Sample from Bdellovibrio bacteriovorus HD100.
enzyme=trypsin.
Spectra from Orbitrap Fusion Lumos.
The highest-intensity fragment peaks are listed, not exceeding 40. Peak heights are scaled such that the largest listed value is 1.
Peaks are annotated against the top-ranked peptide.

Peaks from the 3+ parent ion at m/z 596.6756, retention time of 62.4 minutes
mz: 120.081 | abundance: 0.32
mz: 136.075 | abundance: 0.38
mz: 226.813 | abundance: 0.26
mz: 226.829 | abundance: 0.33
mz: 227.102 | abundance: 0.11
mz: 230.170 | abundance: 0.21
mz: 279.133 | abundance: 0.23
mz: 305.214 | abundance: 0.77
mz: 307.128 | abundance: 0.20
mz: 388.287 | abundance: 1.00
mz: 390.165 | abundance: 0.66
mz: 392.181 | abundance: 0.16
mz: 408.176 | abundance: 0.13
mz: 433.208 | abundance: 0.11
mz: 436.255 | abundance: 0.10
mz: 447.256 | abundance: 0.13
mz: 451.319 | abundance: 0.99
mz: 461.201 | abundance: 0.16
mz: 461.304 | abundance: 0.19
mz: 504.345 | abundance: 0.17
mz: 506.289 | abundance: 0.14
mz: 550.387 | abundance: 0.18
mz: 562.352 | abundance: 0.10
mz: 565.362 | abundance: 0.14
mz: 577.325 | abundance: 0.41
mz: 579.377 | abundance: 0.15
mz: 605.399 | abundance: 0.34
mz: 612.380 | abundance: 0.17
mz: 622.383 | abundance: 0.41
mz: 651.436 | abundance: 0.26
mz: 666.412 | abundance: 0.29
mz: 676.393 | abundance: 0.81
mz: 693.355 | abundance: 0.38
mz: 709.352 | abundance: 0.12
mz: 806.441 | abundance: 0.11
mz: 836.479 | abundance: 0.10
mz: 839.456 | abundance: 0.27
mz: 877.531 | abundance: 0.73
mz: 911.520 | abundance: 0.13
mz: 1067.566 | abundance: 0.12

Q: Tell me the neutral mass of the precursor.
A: 1787.005 Da; that is (m/z − 1.00728) times 3.

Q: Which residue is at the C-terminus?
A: Residue: lysine (K).

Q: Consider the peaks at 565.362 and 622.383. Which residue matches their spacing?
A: The spacing of 57.021 matches glycine (G), whose residue mass is 57.021.

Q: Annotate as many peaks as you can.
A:
immonium Y: 136.075
cleaved tag: 305.214
internal YLD: 392.181
internal AVYL: 447.256
y1: 451.319
b2: 506.289
y2: 565.362
b3: 577.325
y3: 622.383
b4: 676.393
y5: 836.479
b5: 839.456
b7: 1067.566

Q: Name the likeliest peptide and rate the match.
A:
#1 [+304.2071]-NSAVYLDVGNK[+304.2071]: 99%

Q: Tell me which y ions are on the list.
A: y1, y2, y3 and y5.